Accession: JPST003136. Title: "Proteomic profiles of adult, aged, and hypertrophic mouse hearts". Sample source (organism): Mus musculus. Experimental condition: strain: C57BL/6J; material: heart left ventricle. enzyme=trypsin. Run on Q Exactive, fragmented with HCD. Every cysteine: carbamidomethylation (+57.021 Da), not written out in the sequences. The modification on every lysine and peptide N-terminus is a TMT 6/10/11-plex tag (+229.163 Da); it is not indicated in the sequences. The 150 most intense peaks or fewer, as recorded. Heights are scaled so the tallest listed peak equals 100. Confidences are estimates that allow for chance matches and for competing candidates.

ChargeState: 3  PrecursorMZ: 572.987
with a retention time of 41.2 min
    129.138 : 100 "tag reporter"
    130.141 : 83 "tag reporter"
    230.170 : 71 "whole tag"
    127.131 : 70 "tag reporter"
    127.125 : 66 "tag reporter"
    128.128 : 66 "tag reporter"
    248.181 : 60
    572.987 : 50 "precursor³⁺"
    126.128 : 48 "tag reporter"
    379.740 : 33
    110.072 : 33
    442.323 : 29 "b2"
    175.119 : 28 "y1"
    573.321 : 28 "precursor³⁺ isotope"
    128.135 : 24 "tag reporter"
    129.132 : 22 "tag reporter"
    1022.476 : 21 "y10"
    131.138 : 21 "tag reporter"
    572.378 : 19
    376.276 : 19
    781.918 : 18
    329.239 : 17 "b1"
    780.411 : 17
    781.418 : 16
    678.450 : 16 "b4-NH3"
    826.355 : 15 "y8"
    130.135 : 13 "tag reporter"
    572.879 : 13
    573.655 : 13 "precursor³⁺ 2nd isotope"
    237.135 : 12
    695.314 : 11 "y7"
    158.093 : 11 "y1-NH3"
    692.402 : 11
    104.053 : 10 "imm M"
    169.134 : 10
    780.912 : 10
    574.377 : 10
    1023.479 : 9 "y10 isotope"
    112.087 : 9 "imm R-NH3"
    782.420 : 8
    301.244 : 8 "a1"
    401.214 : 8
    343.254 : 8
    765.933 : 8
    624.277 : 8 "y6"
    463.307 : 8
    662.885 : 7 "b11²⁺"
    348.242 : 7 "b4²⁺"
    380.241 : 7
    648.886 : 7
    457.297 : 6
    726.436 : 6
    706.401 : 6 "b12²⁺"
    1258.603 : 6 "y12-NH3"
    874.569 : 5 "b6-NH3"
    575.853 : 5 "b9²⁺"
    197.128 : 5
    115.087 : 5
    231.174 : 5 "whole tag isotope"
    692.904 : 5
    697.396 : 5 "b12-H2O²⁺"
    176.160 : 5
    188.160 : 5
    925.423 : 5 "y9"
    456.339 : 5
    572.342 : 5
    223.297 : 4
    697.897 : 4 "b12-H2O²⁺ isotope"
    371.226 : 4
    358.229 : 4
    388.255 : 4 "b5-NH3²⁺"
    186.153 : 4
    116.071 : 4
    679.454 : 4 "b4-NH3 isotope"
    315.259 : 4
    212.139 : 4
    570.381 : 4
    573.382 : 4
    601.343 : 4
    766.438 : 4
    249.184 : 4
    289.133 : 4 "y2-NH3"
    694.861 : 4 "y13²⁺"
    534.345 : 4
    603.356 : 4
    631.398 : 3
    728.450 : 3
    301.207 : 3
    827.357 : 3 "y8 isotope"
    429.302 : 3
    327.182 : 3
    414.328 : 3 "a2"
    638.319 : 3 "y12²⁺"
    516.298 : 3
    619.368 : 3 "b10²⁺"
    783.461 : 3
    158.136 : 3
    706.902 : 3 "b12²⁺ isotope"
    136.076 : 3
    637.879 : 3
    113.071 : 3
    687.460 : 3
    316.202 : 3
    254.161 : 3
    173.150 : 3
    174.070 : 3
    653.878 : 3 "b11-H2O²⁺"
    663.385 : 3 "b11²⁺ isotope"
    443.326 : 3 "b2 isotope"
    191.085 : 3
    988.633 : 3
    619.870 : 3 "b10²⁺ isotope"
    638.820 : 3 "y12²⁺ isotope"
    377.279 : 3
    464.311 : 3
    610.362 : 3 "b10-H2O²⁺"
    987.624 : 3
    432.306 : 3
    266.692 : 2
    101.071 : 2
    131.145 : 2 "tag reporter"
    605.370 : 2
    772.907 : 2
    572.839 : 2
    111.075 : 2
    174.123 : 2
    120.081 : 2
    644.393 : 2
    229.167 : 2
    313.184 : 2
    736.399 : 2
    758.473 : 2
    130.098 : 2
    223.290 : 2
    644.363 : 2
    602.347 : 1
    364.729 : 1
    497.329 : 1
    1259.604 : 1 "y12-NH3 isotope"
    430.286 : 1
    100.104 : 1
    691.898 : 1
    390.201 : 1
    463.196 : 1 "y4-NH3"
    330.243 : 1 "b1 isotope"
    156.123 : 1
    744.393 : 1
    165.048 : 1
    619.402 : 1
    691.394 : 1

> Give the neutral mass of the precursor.
Computed: 1715.939 Da. Method: (m/z − 1.00728) × 3.

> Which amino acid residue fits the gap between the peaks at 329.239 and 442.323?
The step is 113.084; leucine or isoleucine (L/I) has residue mass 113.084 and matches it.

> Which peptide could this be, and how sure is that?
1. VIPRPVMAGSSSMR (99%)

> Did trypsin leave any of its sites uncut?
No site was missed.

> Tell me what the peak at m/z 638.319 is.
The ion at m/z 638.319 is y12²⁺, corresponding to the last 12 residues (PRPVMAGSSSMR), charge 2+.

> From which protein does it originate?
von Willebrand factor A domain-containing protein 5A (Vwa5a, Q99KC8), residues 607 to 620.

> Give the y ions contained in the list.
y1, y6, y7, y8, y9, y10, y12 and y13.